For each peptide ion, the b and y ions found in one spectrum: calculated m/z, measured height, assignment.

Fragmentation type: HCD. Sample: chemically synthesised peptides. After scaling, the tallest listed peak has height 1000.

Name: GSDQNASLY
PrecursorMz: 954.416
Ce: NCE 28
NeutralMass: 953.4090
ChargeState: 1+
masses: [573.226, 773.342, 660.258, 502.189, 388.146, 260.088, 295.165, 567.277, 382.197, 695.336, 182.081, 145.061, 453.234]
heights: [1000, 520, 500, 350, 240, 80, 80, 70, 50, 40, 30, 20, 20]
assignment: ["b6", "b8", "b7", "b5", "b4", "b3", "y2", "y5", "y3", "y6", "y1", "b2", "y4"]

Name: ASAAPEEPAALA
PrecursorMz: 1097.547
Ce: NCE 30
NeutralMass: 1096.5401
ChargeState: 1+
masses: [442.266, 797.404, 656.289, 301.151, 895.416, 230.114, 824.378, 398.203, 571.309, 527.246, 274.176, 1008.500, 203.139, 753.341, 868.441, 159.076, 345.213]
heights: [1000, 380, 240, 150, 120, 110, 80, 70, 70, 60, 50, 50, 40, 40, 40, 20, 20]
assignment: ["y5", "y8", "b7", "b4", "b10", "b3", "b9", "b5", "y6", "b6", "y3", "b11", "y2", "b8", "y9", "b2", "y4"]

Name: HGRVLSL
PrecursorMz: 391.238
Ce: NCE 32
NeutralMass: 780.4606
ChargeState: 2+
masses: [110.071, 644.409, 282.174, 132.102, 325.690, 219.134, 563.341, 225.632, 351.189, 450.257, 650.373, 195.088, 587.388, 332.218]
heights: [1000, 890, 250, 180, 180, 160, 110, 90, 70, 70, 50, 40, 40, 10]
assignment: ["imm. H", "y6", "b5^2+", "y1", "b6^2+", "y2", "b5", "b4^2+", "b3", "b4", "b6", "b2", "y5", "y3"]

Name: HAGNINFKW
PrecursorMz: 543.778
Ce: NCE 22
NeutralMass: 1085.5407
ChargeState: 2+
masses: [754.363, 205.097, 607.295, 878.452, 209.103, 882.458, 949.489, 333.192, 493.252, 441.733, 377.685, 480.261, 380.168, 304.151]
heights: [1000, 430, 430, 350, 330, 320, 230, 210, 160, 100, 80, 60, 40, 30]
assignment: ["b7", "y1", "b6", "y7", "b2", "b8", "y8", "y2", "b5", "b8^2+", "b7^2+", "y3", "b4", "b6^2+"]

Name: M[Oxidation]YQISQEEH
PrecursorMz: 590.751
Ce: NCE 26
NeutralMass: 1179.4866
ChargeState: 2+
masses: [629.253, 742.337, 439.165, 870.395, 311.106, 156.077, 552.249, 1033.458, 414.162, 285.119, 542.221, 435.701, 639.281, 517.233, 767.339, 896.382, 1025.424, 315.130]
heights: [1000, 740, 580, 460, 430, 230, 180, 130, 110, 100, 100, 30, 30, 20, 20, 20, 20, 10]
assignment: ["y5", "y6", "b3", "y7", "b2", "y1", "b4", "y8", "y3", "y2", "y4", "y7^2+", "b5", "y8^2+", "b6", "b7", "b8", "y5^2+"]

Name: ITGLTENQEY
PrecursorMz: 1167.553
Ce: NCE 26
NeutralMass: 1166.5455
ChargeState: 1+
masses: [986.479, 857.436, 729.378, 783.316, 553.225, 615.335, 953.421, 439.182, 682.268, 1054.469, 486.292, 272.160, 385.245, 896.400, 182.081, 215.139, 311.124]
heights: [1000, 900, 630, 410, 400, 380, 360, 180, 180, 150, 140, 130, 90, 70, 60, 40, 30]
assignment: ["b9", "b8", "b7", "y6", "y4", "b6", "y8", "y3", "y5", "y9", "b5", "b3", "b4", "y7", "y1", "b2", "y2"]

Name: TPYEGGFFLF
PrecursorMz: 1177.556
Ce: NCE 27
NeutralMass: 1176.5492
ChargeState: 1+
masses: [752.325, 899.393, 1012.477, 491.214, 605.257, 362.171, 199.108, 548.235, 1076.509, 279.170, 816.393, 687.350, 979.456, 426.239]
heights: [1000, 960, 790, 680, 400, 390, 250, 230, 210, 190, 160, 110, 110, 100]
assignment: ["b7", "b8", "b9", "b4", "b6", "b3", "b2", "b5", "y9", "y2", "y7", "y6", "y8", "y3"]

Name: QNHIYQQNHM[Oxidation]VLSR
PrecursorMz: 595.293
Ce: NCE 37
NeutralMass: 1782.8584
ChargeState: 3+
masses: [474.303, 375.235, 175.119, 621.339, 262.151, 493.252, 379.703, 646.314, 380.168, 758.398, 784.374, 243.109, 656.315, 872.441, 702.856, 771.386, 828.407, 1000.499, 912.432, 1128.558, 392.690, 705.323, 436.724, 582.271]
heights: [1000, 631, 438, 333, 298, 263, 246, 211, 193, 193, 193, 175, 175, 105, 88, 88, 88, 88, 70, 70, 53, 53, 35, 35]
assignment: ["y4", "y3", "y1", "y5", "y2", "b4", "y6^2+", "y10^2+", "b3", "y6", "b6", "b2", "b5", "y7", "y11^2+", "y12^2+", "y13^2+", "y8", "b7", "y9", "b6^2+", "b11^2+", "y7^2+", "b9^2+"]

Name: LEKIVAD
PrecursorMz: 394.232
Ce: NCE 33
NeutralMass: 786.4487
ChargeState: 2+
masses: [134.045, 205.082, 371.229, 545.329, 243.134, 484.313, 674.372, 583.381, 304.150, 417.234, 654.419]
heights: [1000, 540, 510, 300, 250, 240, 210, 120, 90, 30, 30]
assignment: ["y1", "y2", "b3", "y5", "b2", "b4", "y6", "b5", "y3", "y4", "b6"]